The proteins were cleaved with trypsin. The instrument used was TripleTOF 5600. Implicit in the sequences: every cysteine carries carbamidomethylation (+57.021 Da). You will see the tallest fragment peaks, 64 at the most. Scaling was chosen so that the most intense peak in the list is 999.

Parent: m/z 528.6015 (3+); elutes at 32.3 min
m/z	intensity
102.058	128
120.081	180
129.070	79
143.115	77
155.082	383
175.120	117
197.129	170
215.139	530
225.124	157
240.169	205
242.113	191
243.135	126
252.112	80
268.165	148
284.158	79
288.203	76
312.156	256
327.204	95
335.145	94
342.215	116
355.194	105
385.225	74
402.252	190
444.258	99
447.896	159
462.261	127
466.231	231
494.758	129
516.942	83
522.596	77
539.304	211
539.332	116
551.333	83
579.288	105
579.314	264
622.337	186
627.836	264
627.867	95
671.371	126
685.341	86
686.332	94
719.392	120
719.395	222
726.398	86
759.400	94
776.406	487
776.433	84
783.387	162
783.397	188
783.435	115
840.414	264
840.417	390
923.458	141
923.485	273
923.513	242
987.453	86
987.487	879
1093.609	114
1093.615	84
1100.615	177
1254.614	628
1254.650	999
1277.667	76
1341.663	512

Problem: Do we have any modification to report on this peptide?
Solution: Yes, modified as follows: oxidation on M10.

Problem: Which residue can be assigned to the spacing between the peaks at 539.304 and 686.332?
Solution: The residue matching the gap of 147.028 is methionine (M) with oxidation, residue mass 147.035.

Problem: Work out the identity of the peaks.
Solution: 175.120 = y1; 288.203 = y2; 402.252 = y3; 539.304 = y4; 686.332 = y5; 783.397 = y6; 840.414 = y7; 987.487 = y8; 579.288 = y10++; 1254.650 = y11; 627.836 = y11++; 1341.663 = y12; 447.896 = y12+++; 243.135 = b2; 385.225 = y3-NH3; 719.395 = y6-CH4SO; 923.485 = y8-CH4SO; 225.124 = b2-H2O; 312.156 = b3-H2O; 466.231 = b5-H2O; 579.314 = b6-H2O; 215.139 = a2; 522.596 = parent-H2O+++; 155.082 = int PG; 242.113 = int SPG; 252.112 = int HN; 268.165 = int PGI; 120.081 = F immonium

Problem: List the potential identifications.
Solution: ELSPGIFGPM(ox)HNLR
Match probability: 0.98
Other possibilities: -